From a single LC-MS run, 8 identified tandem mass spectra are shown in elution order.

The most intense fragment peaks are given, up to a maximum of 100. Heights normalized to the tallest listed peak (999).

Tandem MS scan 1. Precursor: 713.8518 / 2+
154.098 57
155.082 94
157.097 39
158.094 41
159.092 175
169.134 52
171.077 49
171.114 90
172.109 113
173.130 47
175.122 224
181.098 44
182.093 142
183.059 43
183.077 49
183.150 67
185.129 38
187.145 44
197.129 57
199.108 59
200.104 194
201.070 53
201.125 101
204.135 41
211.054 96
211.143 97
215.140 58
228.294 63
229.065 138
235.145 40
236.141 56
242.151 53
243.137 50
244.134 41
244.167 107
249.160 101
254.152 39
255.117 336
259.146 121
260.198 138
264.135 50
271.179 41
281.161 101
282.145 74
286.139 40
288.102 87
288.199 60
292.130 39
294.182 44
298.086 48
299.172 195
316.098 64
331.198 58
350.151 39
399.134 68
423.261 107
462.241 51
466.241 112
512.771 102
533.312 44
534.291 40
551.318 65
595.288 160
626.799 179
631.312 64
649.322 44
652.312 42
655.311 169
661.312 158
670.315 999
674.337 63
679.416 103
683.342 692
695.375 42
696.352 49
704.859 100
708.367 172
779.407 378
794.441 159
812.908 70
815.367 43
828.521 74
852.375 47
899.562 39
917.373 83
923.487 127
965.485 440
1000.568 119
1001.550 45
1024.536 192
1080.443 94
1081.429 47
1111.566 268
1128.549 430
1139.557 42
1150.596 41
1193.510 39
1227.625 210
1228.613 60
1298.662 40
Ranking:
- QAVYWAIEAGYR (90%)
Intensity explained: 31%
Explained peaks:
- 175.12: y1
- 466.24: y4
- 595.29: y5
- 708.37: y6
- 779.41: y7
- 965.49: y8
- 1128.55: y9
- 1227.63: y10
- 1298.66: y11
- 200.10: b2
- 299.17: b3
- 462.24: b4
- 158.09: y1-17
- 182.09: b2-18
- 183.08: b2-17
- 281.16: b3-18
- 282.15: b3-17
- 172.11: a2
- 271.18: a3
- 704.86: parent-18^2+
- 292.13: internal AGY
- 159.09: imm(W)

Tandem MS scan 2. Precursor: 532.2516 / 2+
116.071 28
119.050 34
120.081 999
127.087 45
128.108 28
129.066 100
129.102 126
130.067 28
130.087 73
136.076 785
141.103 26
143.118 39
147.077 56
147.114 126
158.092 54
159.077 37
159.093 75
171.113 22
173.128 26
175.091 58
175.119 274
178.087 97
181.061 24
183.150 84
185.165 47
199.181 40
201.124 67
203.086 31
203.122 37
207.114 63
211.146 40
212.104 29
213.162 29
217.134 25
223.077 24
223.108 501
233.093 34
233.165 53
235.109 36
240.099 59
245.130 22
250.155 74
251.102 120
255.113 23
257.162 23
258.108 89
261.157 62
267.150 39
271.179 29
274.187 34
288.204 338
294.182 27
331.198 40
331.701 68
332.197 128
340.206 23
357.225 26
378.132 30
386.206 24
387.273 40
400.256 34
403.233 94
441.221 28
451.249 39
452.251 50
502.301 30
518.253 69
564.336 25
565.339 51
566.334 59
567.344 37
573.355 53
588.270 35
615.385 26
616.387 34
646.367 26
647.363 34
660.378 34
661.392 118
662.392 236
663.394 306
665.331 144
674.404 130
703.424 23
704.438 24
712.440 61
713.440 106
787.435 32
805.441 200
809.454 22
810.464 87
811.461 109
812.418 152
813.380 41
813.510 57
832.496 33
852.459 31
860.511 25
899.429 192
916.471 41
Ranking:
- YSFFDDLR selected as M+1 (99%)
Intensity explained: 44%
Source protein: Uncharacterized protein (A0A8R1WLM5)
Explained peaks:
- 175.12: y1
- 288.20: y2
- 403.23: y3
- 518.25: y4
- 665.33: y5
- 899.43: y7
- 251.10: b2
- 158.09: y1-17
- 271.18: y2-17
- 386.21: y3-17
- 233.09: b2-18
- 223.11: a2
- 207.11: internal SF-28
- 235.11: internal SF
- 378.13: internal FDD
- 120.08: imm(F)
- 136.08: imm(Y)

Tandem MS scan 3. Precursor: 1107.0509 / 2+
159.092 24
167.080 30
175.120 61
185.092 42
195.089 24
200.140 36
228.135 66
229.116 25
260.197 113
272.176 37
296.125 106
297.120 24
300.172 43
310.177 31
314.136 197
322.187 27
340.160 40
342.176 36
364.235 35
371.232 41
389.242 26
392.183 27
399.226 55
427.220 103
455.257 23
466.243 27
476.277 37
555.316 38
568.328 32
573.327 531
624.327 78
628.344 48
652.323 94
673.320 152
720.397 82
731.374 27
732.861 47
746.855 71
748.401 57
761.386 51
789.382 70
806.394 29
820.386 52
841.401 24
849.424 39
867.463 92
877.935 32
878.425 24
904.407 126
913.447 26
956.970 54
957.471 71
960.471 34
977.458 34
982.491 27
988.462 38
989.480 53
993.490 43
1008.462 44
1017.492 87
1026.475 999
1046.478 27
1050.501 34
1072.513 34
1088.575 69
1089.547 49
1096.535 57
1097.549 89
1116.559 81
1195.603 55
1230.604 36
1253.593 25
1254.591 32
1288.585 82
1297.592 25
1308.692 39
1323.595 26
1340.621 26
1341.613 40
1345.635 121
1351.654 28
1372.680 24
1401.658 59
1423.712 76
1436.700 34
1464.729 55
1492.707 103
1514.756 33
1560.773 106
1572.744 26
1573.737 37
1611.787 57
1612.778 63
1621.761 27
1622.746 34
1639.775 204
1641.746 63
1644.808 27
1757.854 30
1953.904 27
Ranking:
- LWSAGHHDIVNDFFPSEIK selected as M+1 (99%)
Intensity explained: 55%
Explained peaks:
- 260.20: y2
- 389.24: y3
- 476.28: y4
- 573.33: y5
- 720.40: y6
- 867.46: y7
- 982.49: y8
- 1096.54: y9
- 1195.60: y10
- 1308.69: y11
- 1423.71: y12
- 1560.77: y13
- 849.42: y14^2+
- 877.94: y15^2+
- 913.45: y16^2+
- 956.97: y17^2+
- 300.17: b2
- 652.32: b6
- 789.38: b7
- 904.41: b8
- 1017.49: b9
- 1116.56: b10
- 1230.60: b11
- 1345.64: b12
- 673.32: b12^2+
- 1492.71: b13
- 746.86: b13^2+
- 1639.78: b14
- 820.39: b14^2+
- 371.23: y3-18
- 555.32: y5-18
- 1621.76: b14-18
- 1622.75: b14-17
- 272.18: a2
- 624.33: a6
- 761.39: a7
- 1088.58: a10
- 1097.55: parent-18^2+
- 185.09: internal PS
- 195.09: internal GH
- 296.13: internal PSE-18
- 314.14: internal PSE
- 427.22: internal PSEI
- 159.09: imm(W)
- 957.47: y17^2+ iso1

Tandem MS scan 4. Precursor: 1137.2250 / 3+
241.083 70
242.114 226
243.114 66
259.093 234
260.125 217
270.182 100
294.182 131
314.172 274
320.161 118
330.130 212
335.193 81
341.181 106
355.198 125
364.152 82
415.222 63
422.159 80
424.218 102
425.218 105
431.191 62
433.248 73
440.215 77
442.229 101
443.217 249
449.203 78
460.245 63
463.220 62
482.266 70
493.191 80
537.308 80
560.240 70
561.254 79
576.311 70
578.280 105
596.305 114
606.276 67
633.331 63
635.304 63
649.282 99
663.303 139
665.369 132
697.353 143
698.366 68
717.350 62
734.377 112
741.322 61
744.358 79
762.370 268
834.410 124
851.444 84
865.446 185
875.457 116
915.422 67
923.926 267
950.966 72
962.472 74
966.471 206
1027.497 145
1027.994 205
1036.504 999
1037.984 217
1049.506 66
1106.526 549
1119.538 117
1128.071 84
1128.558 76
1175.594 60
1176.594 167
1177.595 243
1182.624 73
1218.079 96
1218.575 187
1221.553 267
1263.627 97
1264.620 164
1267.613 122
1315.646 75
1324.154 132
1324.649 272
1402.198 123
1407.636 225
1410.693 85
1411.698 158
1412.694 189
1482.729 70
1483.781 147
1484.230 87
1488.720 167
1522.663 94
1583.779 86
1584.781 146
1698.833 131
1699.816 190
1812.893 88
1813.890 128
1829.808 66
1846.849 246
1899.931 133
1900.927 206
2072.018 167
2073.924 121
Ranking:
- LAEEYGVIVTFDPKPVQDWN[Deamidated]GSGAHTNFSTK selected as M+1 (90%)
Intensity explained: 57%
Explained peaks:
- 335.19: y3
- 482.27: y4
- 596.31: y5
- 697.35: y6
- 834.41: y7
- 962.47: y9
- 1049.51: y10
- 1106.53: y11
- 1221.55: y12
- 1407.64: y13
- 1522.66: y14
- 1846.85: y17
- 923.93: y17^2+
- 2072.02: y19
- 1036.50: y19^2+
- 1218.08: y22^2+
- 1267.61: y23^2+
- 1324.15: y24^2+
- 1402.20: y26^2+
- 314.17: b3
- 443.22: b4
- 606.28: b5
- 663.30: b6
- 762.37: b7
- 875.46: b8
- 1829.81: y17-17
- 915.42: y17-17^2+
- 1027.50: y19-18^2+
- 1027.99: y19-17^2+
- 1315.65: y24-17^2+
- 744.36: b7-18
- 415.22: a4
- 635.30: a6
- 734.38: a7
- 241.08: internal EE-18
- 259.09: internal EE
- 270.18: internal GVI
- 320.16: internal YGV
- 330.13: internal AEE
- 341.18: internal DPK
- 364.15: internal TFD
- 422.16: internal EEY
- 433.25: internal YGVI
- 440.22: internal PVQD
- 449.20: internal EYGV
- 463.22: internal VTFD
- 665.37: internal PKPVQD
- 741.32: internal PVQDWN[Deamidated]
- 1218.58: y22^2+ iso1
- 1324.65: y24^2+ iso1

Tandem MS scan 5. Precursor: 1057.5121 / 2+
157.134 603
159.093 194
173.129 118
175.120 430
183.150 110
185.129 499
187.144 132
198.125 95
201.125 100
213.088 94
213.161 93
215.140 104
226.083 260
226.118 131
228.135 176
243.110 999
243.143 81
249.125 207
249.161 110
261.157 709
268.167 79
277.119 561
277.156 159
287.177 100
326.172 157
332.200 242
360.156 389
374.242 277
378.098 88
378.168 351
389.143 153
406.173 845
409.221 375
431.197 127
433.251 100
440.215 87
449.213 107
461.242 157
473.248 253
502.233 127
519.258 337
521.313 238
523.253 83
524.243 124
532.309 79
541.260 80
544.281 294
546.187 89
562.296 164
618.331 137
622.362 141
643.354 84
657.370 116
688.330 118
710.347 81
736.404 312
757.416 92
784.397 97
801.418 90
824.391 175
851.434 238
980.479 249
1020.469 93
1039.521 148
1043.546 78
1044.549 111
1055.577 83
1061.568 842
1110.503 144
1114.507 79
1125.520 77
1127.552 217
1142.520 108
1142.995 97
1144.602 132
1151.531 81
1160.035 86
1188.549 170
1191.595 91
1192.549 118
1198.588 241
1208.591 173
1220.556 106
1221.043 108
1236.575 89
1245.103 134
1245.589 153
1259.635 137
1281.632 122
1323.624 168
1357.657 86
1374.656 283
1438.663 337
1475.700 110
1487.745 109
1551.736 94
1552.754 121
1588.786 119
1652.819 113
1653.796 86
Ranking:
- AIFETIDDM[Oxidation]PLDNTFINK selected as M+1 (99%)
Intensity explained: 42%
Source protein: deoxyribose-phosphate aldolase (A0A8R2AQK8)
Explained peaks:
- 261.16: y2
- 374.24: y3
- 521.31: y4
- 622.36: y5
- 736.40: y6
- 851.43: y7
- 1061.57: y9
- 1208.59: y10
- 1323.62: y11
- 1438.66: y12
- 1551.74: y13
- 1652.82: y14
- 185.13: b2
- 332.20: b3
- 461.24: b4
- 562.30: b5
- 1043.55: y9-18
- 1044.55: y9-17
- 1144.60: y10-64
- 1191.60: y10-17
- 1259.64: y11-64
- 1374.66: y12-64
- 1487.75: y13-64
- 1588.79: y14-64
- 544.28: b5-18
- 657.37: b6-18
- 157.13: a2
- 326.17: internal PLD
- 360.16: internal FET-18
- 378.10: internal DDM[Oxidation]
- 378.17: internal FET
- 440.22: internal PLDN
- 688.33: internal PLDNTF

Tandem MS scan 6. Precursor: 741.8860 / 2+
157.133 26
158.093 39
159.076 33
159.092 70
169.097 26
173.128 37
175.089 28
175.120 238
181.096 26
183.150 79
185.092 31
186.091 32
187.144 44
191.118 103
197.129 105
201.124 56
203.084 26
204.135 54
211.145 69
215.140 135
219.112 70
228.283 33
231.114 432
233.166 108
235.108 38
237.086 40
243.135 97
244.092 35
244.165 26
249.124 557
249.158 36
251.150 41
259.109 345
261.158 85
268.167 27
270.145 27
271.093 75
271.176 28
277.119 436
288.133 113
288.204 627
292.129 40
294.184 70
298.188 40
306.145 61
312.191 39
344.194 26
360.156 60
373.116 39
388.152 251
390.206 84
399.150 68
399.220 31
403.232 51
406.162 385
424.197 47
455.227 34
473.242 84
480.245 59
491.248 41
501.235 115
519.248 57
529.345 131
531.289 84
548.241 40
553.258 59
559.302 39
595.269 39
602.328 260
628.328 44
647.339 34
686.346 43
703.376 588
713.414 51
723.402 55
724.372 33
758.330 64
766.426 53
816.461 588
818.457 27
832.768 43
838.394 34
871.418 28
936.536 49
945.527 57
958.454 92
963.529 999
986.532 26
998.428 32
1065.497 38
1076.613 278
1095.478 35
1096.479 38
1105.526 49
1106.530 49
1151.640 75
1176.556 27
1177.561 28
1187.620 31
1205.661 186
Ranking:
- EFEIFLTAQDIR selected as M+1 (99%)
Intensity explained: 66%
Source protein: Fatty acid synthase (O01678)
Explained peaks:
- 175.12: y1
- 288.20: y2
- 403.23: y3
- 531.29: y4
- 602.33: y5
- 703.38: y6
- 816.46: y7
- 963.53: y8
- 1076.61: y9
- 1205.66: y10
- 277.12: b2
- 406.16: b3
- 519.25: b4
- 158.09: y1-17
- 271.18: y2-17
- 686.35: y6-17
- 945.53: y8-18
- 259.11: b2-18
- 388.15: b3-18
- 501.24: b4-18
- 1176.56: b10-18
- 249.12: a2
- 491.25: a4
- 187.14: internal LT-28
- 197.13: internal LT-18
- 215.14: internal LT
- 233.17: internal IF-28
- 243.14: internal EI
- 244.09: internal QD
- 261.16: internal IF
- 390.21: internal FEI
- 1177.56: b10-18 iso1

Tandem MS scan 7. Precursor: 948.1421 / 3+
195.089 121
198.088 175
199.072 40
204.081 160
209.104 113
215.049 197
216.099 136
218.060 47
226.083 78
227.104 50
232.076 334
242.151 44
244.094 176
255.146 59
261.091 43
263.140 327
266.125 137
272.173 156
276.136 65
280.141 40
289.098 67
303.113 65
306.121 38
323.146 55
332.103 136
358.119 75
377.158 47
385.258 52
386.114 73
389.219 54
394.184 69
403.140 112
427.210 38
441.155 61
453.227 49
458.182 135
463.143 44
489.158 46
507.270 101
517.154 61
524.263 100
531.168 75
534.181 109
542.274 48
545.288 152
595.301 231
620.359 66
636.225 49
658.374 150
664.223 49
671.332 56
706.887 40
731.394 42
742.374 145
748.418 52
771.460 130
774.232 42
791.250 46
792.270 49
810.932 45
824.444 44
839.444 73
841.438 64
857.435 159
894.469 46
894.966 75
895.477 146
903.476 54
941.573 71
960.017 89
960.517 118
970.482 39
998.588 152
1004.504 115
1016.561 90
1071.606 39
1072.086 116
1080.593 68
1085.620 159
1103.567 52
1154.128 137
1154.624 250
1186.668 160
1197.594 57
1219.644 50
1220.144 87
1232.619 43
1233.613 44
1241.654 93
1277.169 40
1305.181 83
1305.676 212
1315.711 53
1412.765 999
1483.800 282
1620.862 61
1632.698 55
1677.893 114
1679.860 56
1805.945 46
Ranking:
- AC[Carbamidomethyl]GNMFQLLQGHAPETSGGLLIC[Carbamidomethyl]LPR selected as M+2 (99%)
Intensity explained: 62%
Source protein: Selenophosphate synthetase (sps1, Q3HR35)
Explained peaks:
- 272.17: y2
- 385.26: y3
- 545.29: y4
- 658.37: y5
- 771.46: y6
- 941.57: y8
- 998.59: y9
- 1085.62: y10
- 1186.67: y11
- 1315.71: y12
- 1412.77: y13
- 706.89: y13^2+
- 1483.80: y14
- 1620.86: y15
- 810.93: y15^2+
- 1677.89: y16
- 839.44: y16^2+
- 1805.95: y17
- 903.48: y17^2+
- 960.02: y18^2+
- 1016.56: y19^2+
- 1080.59: y20^2+
- 1154.13: y21^2+
- 1219.64: y22^2+
- 1305.18: y24^2+
- 232.08: b2
- 289.10: b3
- 403.14: b4
- 534.18: b5
- 255.15: y2-17
- 894.47: y17-18^2+
- 894.97: y17-17^2+
- 1072.09: y20-17^2+
- 386.11: b4-17
- 517.15: b5-17
- 664.22: b6-17
- 204.08: a2
- 195.09: internal GH
- 209.10: internal HA
- 218.06: internal C[Carbamidomethyl]G
- 227.10: internal PE
- 242.15: internal QL
- 266.13: internal GHA
- 276.14: internal FQ
- 303.11: internal GNM
- 323.15: internal QGH
- 332.10: internal C[Carbamidomethyl]GN
- 389.22: internal FQL
- 394.18: internal QGHA
- 463.14: internal C[Carbamidomethyl]GNM
- 960.52: y18^2+ iso1
- 1154.62: y21^2+ iso1
- 1220.14: y22^2+ iso1
- 1305.68: y24^2+ iso1

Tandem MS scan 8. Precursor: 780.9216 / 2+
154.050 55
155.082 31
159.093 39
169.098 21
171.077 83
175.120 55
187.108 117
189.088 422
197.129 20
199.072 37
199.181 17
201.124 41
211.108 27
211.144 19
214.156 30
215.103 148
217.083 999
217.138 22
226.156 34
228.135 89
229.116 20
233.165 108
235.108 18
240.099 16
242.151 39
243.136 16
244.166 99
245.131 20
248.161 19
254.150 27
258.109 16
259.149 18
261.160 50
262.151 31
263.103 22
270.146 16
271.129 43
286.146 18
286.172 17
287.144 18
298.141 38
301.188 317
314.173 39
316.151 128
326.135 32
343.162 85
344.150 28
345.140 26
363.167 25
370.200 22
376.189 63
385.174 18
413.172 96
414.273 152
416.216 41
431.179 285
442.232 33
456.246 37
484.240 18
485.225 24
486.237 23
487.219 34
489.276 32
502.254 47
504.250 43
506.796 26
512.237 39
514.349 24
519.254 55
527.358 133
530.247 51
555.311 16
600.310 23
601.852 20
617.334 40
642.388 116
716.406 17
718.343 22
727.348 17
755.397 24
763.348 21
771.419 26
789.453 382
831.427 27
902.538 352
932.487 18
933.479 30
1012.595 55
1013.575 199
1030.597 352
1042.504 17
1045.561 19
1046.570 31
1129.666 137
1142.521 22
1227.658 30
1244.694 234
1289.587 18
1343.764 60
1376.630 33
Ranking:
- SEVDVQIFDLLGPK selected as M+1 (99%)
Intensity explained: 80%
Source protein: Probable glutamine--tRNA ligase (A0A8R2R210)
Explained peaks:
- 244.17: y2
- 301.19: y3
- 414.27: y4
- 527.36: y5
- 642.39: y6
- 789.45: y7
- 902.54: y8
- 1030.60: y9
- 1129.67: y10
- 1244.69: y11
- 1343.76: y12
- 217.08: b2
- 316.15: b3
- 431.18: b4
- 530.25: b5
- 226.16: y2-18
- 1012.60: y9-18
- 1013.58: y9-17
- 506.80: y9-18^2+
- 1227.66: y11-17
- 199.07: b2-18
- 298.14: b3-18
- 413.17: b4-18
- 512.24: b5-18
- 189.09: a2
- 502.25: a5
- 771.42: parent-18^2+
- 155.08: internal GP
- 187.11: internal VD-28
- 214.16: internal QI-28
- 215.10: internal VD
- 228.14: internal VQ
- 233.17: internal IF-28
- 235.11: internal FD-28
- 242.15: internal QI
- 261.16: internal IF
- 263.10: internal FD
- 314.17: internal VDV
- 343.16: internal DVQ
- 376.19: internal IFD
- 442.23: internal VDVQ
- 456.25: internal DVQI
- 489.28: internal IFDL
- 504.25: internal QIFD

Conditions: organism=Bombyx mori. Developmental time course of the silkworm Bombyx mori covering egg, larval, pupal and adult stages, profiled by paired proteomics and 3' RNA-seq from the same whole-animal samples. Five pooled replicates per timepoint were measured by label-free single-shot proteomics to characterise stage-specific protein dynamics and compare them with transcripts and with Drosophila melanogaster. Experimental condition: material: whole animal; time: pupa, day 3 post-pupation; stage: pupa. Protein cleavage by trypsin. How were the spectra acquired? On Orbitrap Exploris 480, using HCD.